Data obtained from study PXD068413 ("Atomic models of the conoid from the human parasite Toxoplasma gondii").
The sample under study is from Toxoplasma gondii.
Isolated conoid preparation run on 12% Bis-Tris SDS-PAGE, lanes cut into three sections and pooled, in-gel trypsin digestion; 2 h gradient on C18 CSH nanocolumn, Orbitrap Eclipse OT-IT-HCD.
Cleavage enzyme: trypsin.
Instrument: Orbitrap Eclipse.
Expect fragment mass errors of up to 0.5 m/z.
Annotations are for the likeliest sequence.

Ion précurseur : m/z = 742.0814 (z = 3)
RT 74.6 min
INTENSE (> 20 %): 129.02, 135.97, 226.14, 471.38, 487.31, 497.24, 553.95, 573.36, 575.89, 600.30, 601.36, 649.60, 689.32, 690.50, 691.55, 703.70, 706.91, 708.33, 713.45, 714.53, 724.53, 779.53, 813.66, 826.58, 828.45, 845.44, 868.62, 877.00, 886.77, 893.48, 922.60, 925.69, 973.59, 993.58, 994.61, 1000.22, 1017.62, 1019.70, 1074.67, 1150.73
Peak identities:
826.58: y7 or b8
1074.67: b10
713.45: y6
471.38: y4
925.69: y8
487.31: b9(2+)
575.89: y10(2+)
1150.73: y10
973.59: b9
600.30: y5
Top hit: ALM[Oxidation]RPVAAFTPQVLIEPAQR
How sure: 90%
Alternative assignments: n/a
Modifications: oxidation on M3 | Molecular formula: C100H166N28O27S | Backbone bonds with an ion: 6 of 19